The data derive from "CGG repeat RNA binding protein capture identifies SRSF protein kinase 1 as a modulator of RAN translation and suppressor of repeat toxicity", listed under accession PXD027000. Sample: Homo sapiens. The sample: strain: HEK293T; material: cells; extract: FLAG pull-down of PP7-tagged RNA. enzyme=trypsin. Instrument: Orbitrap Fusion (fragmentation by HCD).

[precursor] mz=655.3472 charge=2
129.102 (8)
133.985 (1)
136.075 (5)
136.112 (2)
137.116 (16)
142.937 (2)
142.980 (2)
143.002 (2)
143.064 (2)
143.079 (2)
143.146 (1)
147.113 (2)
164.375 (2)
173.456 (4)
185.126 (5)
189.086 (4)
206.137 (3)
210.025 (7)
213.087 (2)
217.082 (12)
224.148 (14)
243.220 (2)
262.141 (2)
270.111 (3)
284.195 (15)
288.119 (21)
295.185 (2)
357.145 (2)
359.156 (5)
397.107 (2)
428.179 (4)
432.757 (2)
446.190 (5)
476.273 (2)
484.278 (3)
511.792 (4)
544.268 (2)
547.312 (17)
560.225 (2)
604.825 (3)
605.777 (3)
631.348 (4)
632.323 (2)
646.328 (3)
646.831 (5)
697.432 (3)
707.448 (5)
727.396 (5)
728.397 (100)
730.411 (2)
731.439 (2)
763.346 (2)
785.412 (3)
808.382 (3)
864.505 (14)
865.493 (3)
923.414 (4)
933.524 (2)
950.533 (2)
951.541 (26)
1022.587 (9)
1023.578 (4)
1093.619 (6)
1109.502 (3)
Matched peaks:
* 185.126 = y(1)
* 284.195 = y(2)
* 484.278 = y(4)
* 631.348 = y(5)
* 728.397 = y(6)
* 864.505 = y(7)
* 432.757 = y(7)++
* 951.541 = y(8)
* 476.273 = y(8)++
* 1022.587 = y(9)
* 511.792 = y(9)++
* 1093.619 = y(10)
* 547.312 = y(10)++
* 604.825 = y(11)++
* 217.082 = b(2)
* 288.119 = b(3)
* 359.156 = b(4)
* 446.190 = b(5)
* 933.524 = y(8)-H2O
* 270.111 = b(3)-H2O
* 428.179 = b(5)-H2O
* 189.086 = a(2)
* 646.831 = precursor-NH3++
* 206.137 = int. SK(+8)-H2O
* 224.148 = int. SK(+8)
* 295.185 = int. ASK(+8)
Interpretation: TDAASK(+8)PFAEVR(+10) (confidence 99%)
Modified residues: a heavy SILAC label on K6 and a heavy SILAC label on R12; Monoisotopic mass: 1308.6793 Da; Error: +0.4 ppm; Share of listed intensity explained: 71%; Bond coverage: 10 of 11; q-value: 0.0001; Source protein: Peptidyl-prolyl cis-trans isomerase G (PPIG, Q13427); Position in protein: 159-170; Neutral mass: 1308.680 Da